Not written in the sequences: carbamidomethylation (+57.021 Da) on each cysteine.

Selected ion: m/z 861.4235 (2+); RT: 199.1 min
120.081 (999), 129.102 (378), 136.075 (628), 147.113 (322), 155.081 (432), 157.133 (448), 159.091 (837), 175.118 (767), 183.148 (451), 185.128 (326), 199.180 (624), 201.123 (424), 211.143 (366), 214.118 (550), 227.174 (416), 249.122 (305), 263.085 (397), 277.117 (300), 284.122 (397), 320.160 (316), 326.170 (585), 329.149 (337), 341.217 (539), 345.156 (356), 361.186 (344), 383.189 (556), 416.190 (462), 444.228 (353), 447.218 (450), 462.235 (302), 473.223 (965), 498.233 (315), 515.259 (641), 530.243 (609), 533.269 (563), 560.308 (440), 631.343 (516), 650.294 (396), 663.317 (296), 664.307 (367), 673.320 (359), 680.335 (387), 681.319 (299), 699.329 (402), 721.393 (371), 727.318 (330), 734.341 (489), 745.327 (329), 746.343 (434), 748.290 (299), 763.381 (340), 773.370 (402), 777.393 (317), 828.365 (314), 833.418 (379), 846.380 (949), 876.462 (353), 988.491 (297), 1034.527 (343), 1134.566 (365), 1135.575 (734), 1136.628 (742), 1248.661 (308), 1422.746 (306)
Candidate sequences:
* LINYCLVTGGTGPLDE (near certain, 99%)
Modifications: only the fixed ones | Theoretical neutral mass: 1720.8342 Da | Backbone bonds with an ion: 10 of 15 | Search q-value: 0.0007 | Cleavage: one end was not made by the enzyme
Assignments:
mz,ion
136.08,Imm-Y
199.18,a2+
227.17,b2+
263.09,y2+
326.17,int PLD
341.22,b3+
383.19,int GPLD
473.22,y4+
530.24,y5+
664.31,b5+
727.32,y8-H2O+
745.33,y8+
777.39,b6+
828.37,y9-H2O+
846.38,y9+
876.46,b7+
1034.53,b9+

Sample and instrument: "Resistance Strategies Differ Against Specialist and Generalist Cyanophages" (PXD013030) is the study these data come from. Conditions of this sample: organism: Synechococcus; treatment: cyanophage infection. For digestion, trypsin was used. Peptides were fragmented with HCD and the spectra were recorded on Q Exactive.